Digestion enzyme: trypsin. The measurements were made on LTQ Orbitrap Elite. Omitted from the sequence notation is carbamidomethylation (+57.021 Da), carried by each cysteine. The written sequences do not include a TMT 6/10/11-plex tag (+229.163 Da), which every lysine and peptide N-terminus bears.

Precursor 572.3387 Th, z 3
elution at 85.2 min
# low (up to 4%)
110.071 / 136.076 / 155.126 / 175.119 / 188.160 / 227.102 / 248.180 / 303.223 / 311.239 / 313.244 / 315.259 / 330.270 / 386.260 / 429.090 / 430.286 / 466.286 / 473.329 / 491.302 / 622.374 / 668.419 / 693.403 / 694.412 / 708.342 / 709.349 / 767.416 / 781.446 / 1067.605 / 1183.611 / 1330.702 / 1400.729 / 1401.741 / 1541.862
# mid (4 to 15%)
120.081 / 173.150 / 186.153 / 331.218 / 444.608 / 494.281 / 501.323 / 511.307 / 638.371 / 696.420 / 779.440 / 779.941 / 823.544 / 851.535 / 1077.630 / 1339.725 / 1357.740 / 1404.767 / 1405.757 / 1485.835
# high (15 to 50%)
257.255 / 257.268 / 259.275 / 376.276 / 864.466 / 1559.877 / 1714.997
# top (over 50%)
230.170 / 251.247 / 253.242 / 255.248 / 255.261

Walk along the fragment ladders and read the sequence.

The precursor ion at m/z 572.3387 carries charge 3+, so its neutral mass is 1713.994 Da.

Reading from the C-terminal end, the y series starts at water plus a proton (19.018):
y1 376.276: +357.258 = K(+229.16)
y2 491.302: +115.026 = D
y3 638.371: +147.069 = F
y4 767.416: +129.045 = E
y5 864.466: +97.050 = P
Gap from the last y ion to MH+: 850.54 = an unresolved gap

b ladder from the N-terminus, baseline proton = 1.007:
b1 331.218: +330.211 = T with the terminal +229.16
b2 494.281: +163.063 = Y
b3 851.535: +357.254 = K(+229.16)
b5 1077.630: +226.095 = a gap consistent with E + P
b7 1339.725: +262.095 = a gap consistent with D + F, or M + M
Delta (MH+ - H2O - last b): 357.27 = K(+229.16)

So the match is TYKPEFDK, and its mass works out to 1713.991 Da.

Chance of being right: 0.99
Ions assigned: whole tag = 230.170, y5 = 864.466, parent = 1714.997, y1 = 376.276, b1 = 331.218, a3 = 823.544, b7 = 1339.725, y3 = 638.371, b2 = 494.281, b3 = 851.535, imm(F) = 120.081, b5 = 1077.630, a1 = 303.223, y2 = 491.302, a2 = 466.286, y4 = 767.416, imm(Y) = 136.076